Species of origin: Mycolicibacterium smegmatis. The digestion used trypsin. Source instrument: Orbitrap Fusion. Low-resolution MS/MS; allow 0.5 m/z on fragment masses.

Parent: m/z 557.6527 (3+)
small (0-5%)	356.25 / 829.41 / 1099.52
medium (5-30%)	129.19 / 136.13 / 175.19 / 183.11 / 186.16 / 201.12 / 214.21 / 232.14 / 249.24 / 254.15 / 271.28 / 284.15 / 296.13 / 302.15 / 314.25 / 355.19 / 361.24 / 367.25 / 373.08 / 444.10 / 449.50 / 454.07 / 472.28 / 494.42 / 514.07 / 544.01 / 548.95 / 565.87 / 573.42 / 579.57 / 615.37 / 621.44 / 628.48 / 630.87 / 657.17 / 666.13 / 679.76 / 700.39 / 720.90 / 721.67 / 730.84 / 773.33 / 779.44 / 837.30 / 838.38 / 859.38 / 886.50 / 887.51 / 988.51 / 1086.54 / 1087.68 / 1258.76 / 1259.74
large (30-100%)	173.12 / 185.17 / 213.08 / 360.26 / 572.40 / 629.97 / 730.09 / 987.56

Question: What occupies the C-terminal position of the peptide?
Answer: Lysine (K).

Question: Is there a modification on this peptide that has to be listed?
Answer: No modifications to list.

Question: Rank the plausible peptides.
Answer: LVTVTAVTGEKPDGRK
Posterior probability: 99%

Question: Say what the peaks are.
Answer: 360.26 is y3 +GRK | 572.40 is y5 +PD | 700.39 is y6 +K | 829.41 is y7 +E | 886.50 is y8 +G | 444.10 is y8^2 | 987.56 is y9 +T | 494.42 is y9^2 | 1086.54 is y10 +V | 544.01 is y10^2 | 579.57 is y11^2 +A | 1258.76 is y12 +T | 629.97 is y12^2 | 679.76 is y13^2 +V | 730.09 is y14^2 +T | 779.44 is y15^2 +V | 213.08 is b2 +LV | 314.25 is b3 +T | 1099.52 is b11 | 129.19 is y1-18 | 720.90 is y14-18^2 | 296.13 is b3-18 | 185.17 is a2 | 361.24 is y3 isotope | 573.42 is y5 isotope | 887.51 is y8 isotope | 988.51 is y9 isotope | 1087.68 is y10 isotope | 1259.74 is y12 isotope

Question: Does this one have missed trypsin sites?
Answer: Yes; the enzyme missed 1, after R15.

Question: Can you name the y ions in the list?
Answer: y3, y5, y6, y7, y8, y9, y10, y11, y12, y13, y14 and y15.